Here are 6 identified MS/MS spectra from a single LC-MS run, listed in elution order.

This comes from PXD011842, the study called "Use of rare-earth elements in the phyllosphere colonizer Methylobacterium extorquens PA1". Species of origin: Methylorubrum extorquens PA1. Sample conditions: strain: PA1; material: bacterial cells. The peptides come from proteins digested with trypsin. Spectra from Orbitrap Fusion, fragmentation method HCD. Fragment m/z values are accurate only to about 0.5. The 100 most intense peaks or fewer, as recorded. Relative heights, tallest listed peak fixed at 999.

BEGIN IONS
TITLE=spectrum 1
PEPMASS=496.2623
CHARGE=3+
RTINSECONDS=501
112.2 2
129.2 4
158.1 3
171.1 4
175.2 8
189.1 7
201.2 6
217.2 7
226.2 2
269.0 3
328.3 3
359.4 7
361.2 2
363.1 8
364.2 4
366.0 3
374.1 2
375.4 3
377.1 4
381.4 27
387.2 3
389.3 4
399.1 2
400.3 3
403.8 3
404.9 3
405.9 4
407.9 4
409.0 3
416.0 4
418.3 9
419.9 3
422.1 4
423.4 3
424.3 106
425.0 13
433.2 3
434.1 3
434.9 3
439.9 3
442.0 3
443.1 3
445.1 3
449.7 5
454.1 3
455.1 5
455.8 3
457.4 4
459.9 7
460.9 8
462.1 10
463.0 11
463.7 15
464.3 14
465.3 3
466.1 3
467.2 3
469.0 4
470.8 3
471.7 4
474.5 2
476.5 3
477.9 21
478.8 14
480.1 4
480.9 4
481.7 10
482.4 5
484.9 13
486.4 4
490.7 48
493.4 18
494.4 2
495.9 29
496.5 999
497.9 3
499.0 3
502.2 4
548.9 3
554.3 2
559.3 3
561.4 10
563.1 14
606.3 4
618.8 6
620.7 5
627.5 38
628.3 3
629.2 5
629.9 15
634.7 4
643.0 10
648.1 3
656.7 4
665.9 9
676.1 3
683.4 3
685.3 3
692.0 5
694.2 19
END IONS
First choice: SEERGPNRVVSTR
ID confidence: confident
Molecular formula: C59H103N23O22; Error: +0.2 ppm; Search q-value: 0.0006
Peak identities: 424.3 = y11+++, 381.4 = y10+++, 493.4 = y9++, 463.7 = b8++, 561.4 = y5, 462.1 = y4, 363.1 = y3, 502.2 = b4

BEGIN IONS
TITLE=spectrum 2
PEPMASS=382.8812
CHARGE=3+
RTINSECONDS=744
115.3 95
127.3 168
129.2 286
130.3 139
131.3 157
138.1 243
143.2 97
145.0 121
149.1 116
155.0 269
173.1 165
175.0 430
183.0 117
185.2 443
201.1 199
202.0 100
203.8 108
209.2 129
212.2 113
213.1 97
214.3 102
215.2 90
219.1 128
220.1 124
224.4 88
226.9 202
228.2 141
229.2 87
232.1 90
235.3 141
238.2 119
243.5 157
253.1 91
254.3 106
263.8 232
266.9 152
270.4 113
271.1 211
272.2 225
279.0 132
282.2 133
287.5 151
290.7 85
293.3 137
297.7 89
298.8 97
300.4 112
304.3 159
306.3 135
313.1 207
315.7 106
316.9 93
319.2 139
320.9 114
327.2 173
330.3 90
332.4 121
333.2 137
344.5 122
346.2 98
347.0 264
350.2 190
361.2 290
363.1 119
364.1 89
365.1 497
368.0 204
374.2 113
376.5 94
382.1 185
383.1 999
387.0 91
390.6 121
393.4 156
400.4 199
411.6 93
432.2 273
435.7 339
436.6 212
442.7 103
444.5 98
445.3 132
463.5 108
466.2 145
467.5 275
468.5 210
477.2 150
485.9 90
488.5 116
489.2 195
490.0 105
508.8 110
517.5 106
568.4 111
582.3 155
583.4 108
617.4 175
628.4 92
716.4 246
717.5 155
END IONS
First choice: IVAM(ox)VQKGER
ID confidence: confident
Molecular formula: C48H87N15O15S; Error: -0.8 ppm; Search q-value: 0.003; Protein match: RNA polymerase sigma factor RpoD (rpoD, A0A2N9AYB8)
Peak identities: 185.2 = a2, 175.0 = y1, 361.2 = y3, 432.2 = y7++, 716.4 = y6, 489.2 = y4, 617.4 = y5, 304.3 = y2, 517.5 = y9++

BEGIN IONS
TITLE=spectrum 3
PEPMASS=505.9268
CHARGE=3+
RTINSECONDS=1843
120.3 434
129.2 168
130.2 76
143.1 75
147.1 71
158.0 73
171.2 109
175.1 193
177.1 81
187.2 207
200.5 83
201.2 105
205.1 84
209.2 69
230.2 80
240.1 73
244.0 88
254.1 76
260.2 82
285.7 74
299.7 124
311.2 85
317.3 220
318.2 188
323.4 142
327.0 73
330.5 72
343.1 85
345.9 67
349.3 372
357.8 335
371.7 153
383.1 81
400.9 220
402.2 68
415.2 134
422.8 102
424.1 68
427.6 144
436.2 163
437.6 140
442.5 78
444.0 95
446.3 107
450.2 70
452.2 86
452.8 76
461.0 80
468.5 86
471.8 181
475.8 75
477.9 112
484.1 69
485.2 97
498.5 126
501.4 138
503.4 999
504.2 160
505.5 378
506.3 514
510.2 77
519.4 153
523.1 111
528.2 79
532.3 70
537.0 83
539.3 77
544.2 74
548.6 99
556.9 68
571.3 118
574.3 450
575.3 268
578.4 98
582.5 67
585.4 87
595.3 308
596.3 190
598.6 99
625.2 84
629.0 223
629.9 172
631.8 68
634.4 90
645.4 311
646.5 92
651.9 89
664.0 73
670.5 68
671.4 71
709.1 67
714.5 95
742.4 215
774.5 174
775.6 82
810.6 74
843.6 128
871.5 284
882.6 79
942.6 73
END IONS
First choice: VRAPNGFEAAGEAAR
ID confidence: confident
Molecular formula: C64H102N22O21; Error: -0.3 ppm; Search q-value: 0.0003; Protein match: YicC family protein (KEC54_11470, A0AAX3WPE8)
Peak identities: 503.4 = y5, 574.3 = y6, 120.3 = imm. F, 645.4 = y7, 595.3 = y12++ or b6, 871.5 = b8, 317.3 = y3, 742.4 = b7, 175.1 = y1, 471.8 = b9++, 774.5 = y8, 504.2 = y5 M+1, 323.4 = y7++, 498.5 = b10-H2O++, 446.3 = y4, 578.4 = b6-NH3, 646.5 = y7 M+1, 775.6 = y8 M+1, 942.6 = b9, 671.4 = b14++, 709.1 = y14++

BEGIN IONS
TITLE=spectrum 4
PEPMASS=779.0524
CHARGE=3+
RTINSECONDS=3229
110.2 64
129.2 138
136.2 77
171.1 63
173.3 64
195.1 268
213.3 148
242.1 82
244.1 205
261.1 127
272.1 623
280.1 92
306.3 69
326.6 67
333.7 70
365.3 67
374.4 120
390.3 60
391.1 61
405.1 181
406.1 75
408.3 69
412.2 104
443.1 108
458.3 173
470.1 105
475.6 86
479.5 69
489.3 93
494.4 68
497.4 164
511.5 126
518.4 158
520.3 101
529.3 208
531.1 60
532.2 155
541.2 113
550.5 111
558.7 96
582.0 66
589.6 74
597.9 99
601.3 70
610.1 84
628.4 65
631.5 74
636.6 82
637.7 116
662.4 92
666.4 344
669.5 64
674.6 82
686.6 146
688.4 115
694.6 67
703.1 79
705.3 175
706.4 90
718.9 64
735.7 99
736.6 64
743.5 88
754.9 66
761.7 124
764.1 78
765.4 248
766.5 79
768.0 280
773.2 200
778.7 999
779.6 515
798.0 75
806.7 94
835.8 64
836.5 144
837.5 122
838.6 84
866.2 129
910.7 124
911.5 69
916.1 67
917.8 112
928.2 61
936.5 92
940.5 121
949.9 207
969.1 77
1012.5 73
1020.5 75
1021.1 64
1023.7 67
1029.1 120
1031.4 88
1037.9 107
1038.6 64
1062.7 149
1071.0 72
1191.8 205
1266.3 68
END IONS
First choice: GHTNSYGEQGIELLAVHAGEPR
ID confidence: confident
Molecular formula: C100H155N31O34; Error: +0.0 ppm; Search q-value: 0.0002
Peak identities: 272.1 = y2, 666.4 = y6, 195.1 = b2, 765.4 = y7, 529.3 = y5, 1191.8 = y11, 773.2 = prec-H2O+++, 458.3 = y4, 497.4 = b5 or y14+++, 1062.7 = y10 or y20-NH3++, 836.5 = y8, 1031.4 = b10, 766.5 = y7 M+1, 136.2 = imm. Y, 1020.5 = y19++, 1071.0 = y20++, 110.2 = imm. H

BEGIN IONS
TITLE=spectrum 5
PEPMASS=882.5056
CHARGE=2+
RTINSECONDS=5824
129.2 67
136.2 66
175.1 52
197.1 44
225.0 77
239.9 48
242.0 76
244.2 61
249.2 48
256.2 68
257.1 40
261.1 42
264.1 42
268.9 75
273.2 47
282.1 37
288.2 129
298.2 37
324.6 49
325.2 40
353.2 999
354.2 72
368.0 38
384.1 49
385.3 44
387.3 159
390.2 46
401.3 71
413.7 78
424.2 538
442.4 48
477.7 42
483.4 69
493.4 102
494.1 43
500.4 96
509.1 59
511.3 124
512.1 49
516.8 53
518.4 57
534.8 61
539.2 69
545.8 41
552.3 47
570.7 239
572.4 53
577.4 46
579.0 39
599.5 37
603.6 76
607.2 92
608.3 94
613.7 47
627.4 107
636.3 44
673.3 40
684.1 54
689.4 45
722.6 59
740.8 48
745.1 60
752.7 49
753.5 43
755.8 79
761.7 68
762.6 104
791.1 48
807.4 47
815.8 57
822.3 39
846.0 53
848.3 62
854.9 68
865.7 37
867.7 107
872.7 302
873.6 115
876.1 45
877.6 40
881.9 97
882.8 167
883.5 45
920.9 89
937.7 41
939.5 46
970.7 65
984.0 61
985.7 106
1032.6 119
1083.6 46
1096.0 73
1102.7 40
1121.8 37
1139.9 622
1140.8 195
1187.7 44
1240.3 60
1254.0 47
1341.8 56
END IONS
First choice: (pyro)-QIQASNPGLGTTIIVLR
ID confidence: confident
Molecular formula: C78H134N22O24; Error: +1.4 ppm; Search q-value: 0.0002
Peak identities: 353.2 = b3, 1139.9 = y11, 424.2 = b4, 872.7 = y8, 570.7 = y11++, 1140.8 = y11 M+1, 387.3 = y3, 288.2 = y2, 511.3 = b5, 1032.6 = b11-H2O, 627.4 = y12++, 985.7 = y9, 493.4 = y9++ or b5-H2O, 500.4 = y4, 608.3 = b6-NH3, 607.2 = b6-H2O, 354.2 = b3 M+1, 175.1 = y1, 197.1 = a2, 325.2 = a3, 1121.8 = y11-H2O

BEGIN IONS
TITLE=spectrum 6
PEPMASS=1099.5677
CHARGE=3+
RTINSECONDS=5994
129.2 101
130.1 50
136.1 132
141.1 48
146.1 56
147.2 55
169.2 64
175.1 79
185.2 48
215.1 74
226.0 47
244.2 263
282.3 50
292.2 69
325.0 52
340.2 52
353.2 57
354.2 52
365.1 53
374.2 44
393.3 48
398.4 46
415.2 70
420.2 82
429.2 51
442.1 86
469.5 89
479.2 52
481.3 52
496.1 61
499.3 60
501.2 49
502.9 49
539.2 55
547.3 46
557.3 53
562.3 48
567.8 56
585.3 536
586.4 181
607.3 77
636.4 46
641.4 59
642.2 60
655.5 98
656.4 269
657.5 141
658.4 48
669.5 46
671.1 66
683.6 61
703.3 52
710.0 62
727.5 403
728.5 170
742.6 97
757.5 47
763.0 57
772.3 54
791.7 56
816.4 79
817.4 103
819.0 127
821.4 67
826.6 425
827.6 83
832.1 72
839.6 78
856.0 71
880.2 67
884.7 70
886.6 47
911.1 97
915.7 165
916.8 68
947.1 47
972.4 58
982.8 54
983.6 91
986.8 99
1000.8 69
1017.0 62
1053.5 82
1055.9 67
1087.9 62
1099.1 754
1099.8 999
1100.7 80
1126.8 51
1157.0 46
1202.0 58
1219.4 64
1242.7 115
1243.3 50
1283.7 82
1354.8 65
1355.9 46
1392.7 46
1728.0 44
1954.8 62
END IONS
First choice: LGGAC(cam)DLEVVDIYQQPALAGEDGVVAAPTLVR
ID confidence: probable
Molecular formula: C144H234N38O48S; Error: +1.6 ppm; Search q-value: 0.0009
Peak identities: 585.3 = y5, 826.6 = y8, 727.5 = y7, 656.4 = y6, 586.4 = y5 M+1, 728.5 = y7 M+1, 915.7 = b17++, 657.5 = y6 M+1, 136.1 = imm. Y, 1242.7 = b12, 827.6 = y8 M+1, 1283.7 = y13, 175.1 = y1, 816.4 = b8, 880.2 = b16++, 1354.8 = y14, 1355.9 = y14 M+1